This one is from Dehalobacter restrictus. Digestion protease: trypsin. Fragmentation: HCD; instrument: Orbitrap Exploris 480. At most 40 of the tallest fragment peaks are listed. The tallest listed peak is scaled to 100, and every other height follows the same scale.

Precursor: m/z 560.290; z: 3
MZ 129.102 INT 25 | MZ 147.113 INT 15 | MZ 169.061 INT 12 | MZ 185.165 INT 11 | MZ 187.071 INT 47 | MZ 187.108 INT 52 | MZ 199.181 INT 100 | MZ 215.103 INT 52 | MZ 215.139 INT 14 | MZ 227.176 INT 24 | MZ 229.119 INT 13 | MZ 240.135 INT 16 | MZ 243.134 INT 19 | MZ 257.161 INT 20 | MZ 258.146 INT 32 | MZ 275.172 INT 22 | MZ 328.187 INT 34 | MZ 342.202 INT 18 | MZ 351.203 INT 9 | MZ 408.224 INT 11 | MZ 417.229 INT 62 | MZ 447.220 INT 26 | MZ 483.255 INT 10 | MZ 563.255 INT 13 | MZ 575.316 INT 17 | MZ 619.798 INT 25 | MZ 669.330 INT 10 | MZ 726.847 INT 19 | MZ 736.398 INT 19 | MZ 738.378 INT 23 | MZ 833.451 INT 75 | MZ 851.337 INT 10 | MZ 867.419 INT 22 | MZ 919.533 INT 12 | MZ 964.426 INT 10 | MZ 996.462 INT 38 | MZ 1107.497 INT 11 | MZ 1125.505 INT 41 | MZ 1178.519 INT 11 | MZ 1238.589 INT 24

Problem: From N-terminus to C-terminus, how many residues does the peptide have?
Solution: A total of 14 residues.

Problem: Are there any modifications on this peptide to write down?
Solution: No.

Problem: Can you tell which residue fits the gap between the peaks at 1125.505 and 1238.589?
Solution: Subtraction gives 113.084, which matches the residue mass of leucine or isoleucine (L/I) (113.084).

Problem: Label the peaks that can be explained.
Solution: [(147.113, "y1"), (275.172, "y2"), (447.220, "y4"), (575.316, "y5"), (738.378, "y6"), (867.419, "y7"), (996.462, "y8"), (1125.505, "y9"), (563.255, "y9(2+)"), (1238.589, "y10"), (619.798, "y10(2+)"), (669.330, "y11(2+)"), (726.847, "y12(2+)"), (227.176, "b2"), (342.202, "b3"), (129.102, "y1-H2O"), (257.161, "y2-H2O"), (258.146, "y2-NH3"), (1107.497, "y9-H2O"), (199.181, "a2"), (187.108, "DV-CO internal"), (215.103, "DV internal"), (215.139, "LE-CO internal"), (229.119, "LD internal"), (243.134, "LE internal"), (328.187, "LDV internal")]

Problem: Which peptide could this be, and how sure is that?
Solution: ILDVLEEEYKGDQK
Assignment confidence: 99%

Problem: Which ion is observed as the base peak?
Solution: The m/z 199.181 peak is a2, meaning the first 2 residues (IL), charge 1+, minus CO.

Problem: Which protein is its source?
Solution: Adenylosuccinate synthetase (purA, A0A857DMI8), residues 111 to 124.

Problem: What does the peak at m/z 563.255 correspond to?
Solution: At m/z 563.255: y9(2+), corresponding to the last 9 residues (EEEYKGDQK), charge 2+.

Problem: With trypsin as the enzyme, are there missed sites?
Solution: 1, on the C-terminal side of K10.